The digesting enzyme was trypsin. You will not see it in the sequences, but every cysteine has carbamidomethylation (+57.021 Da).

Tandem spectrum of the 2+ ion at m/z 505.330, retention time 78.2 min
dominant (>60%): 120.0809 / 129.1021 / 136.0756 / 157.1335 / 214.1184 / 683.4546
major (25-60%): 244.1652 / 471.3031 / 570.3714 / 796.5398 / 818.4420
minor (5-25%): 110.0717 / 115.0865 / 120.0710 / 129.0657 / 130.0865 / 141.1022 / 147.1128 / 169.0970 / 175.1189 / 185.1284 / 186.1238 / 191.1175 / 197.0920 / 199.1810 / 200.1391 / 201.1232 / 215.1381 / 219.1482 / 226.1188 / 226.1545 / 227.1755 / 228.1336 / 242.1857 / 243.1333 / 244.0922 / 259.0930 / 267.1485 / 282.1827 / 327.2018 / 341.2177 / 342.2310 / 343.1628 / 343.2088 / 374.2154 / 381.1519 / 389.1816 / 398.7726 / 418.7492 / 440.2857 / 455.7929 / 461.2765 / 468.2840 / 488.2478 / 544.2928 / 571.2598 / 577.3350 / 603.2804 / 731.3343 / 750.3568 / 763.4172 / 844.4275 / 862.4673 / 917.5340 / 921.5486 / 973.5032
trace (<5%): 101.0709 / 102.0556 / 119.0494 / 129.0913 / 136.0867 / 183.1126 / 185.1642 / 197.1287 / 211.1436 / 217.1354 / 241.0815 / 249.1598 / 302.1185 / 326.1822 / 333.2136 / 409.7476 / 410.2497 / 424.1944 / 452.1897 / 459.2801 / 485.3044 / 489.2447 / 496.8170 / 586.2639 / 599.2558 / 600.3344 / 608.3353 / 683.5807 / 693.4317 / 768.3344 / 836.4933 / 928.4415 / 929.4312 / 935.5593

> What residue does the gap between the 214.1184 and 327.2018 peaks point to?
The difference is 113.0834, which corresponds to leucine or isoleucine (L/I), residue mass 113.0841.

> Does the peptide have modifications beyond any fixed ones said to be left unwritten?
No modifications to list.

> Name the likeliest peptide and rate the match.
VNILVKPAR (99%)

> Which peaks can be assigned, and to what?
y1 175.12, a2 186.12, b2-NH3 197.09, b2 214.12, y3-NH3 326.18, b3 327.20, internal NIL 341.22, y6(2+) 342.23, y3 343.21, y7(2+) 398.77, b4 440.29, y8(2+) 455.79, y4 471.30, precursor-NH3(2+) 496.82, y5 570.37, y6 683.45, y7 796.54

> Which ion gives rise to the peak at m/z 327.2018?
Peak at m/z 327.2018, assigned b3: the first 3 residues (VNI), charge 1+.

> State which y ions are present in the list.
y1, y3, y4, y5, y6, y7 and y8.

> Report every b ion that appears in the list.
b2, b3 and b4.

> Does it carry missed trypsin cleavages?
Count: 0.